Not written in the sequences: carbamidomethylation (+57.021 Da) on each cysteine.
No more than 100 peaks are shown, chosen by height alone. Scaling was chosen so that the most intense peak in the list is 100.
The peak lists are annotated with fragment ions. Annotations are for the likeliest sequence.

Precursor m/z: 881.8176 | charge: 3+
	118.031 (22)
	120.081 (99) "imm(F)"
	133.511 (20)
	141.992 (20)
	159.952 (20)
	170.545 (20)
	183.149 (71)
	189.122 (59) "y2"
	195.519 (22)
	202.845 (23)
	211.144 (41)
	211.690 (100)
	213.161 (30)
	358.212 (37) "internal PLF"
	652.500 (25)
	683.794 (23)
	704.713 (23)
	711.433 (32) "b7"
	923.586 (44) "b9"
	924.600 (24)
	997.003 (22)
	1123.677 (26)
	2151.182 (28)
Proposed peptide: AGVIKEILVENGQAVEYGQPLFVIG
Estimated confidence: uncertain, 60%

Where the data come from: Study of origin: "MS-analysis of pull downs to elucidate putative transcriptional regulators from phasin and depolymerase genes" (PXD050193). The sample analysed here came from Cupriavidus necator H16. The sample: strain: Re2058/pCB113 (derived from H16); material: promoter pull-down eluate from crude protein extract; medium: mineral salts medium with canola oil and urea; treatment: promoter DNA pull-down. Proteins were subjected to digestion with trypsin. Acquisition was done on Q Exactive HF. Fragment peaks have been charge-reduced to 1+ wherever their charge could be determined.